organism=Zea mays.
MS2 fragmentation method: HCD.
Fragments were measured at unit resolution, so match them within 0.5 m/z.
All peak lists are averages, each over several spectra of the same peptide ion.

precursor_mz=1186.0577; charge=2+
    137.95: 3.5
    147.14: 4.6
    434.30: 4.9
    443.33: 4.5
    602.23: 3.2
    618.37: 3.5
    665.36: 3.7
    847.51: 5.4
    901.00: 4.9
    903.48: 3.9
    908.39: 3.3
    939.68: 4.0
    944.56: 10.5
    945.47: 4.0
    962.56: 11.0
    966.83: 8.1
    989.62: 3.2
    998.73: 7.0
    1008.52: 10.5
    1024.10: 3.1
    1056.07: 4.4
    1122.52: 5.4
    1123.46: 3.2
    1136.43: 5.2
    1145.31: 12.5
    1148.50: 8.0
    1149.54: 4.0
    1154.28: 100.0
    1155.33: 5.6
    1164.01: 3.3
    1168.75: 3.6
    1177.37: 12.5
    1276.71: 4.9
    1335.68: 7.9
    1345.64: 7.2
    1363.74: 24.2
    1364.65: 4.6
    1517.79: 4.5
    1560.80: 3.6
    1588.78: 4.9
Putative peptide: IFDTTLRDGEQSPGATM[Oxidation]TSAEK [99%]
Mods: oxidation on M17
Chemical formula: C98H159N27O39S
Calculated monoisotopic mass: 2370.1009 Da
Matched intensity: 43%
Backbone bonds with an ion: 11 of 21
Ion assignments: 147.14 (y1), 434.30 (y4), 665.36 (y6-NH3), 847.51 (b7), 944.56 (b8-H2O), 962.56 (b8), 989.62 (y19-H2O^2), 998.73 (y19^2), 1008.52 (y10), 1056.07 (y20^2), 1148.50 (b10), 1149.54 (b10 iso1), 1177.37 (precursor-H2O^2), 1276.71 (b11), 1345.64 (b12-H2O), 1363.74 (b12), 1364.65 (b12 iso1), 1517.79 (b14), 1560.80 (a15), 1588.78 (b15)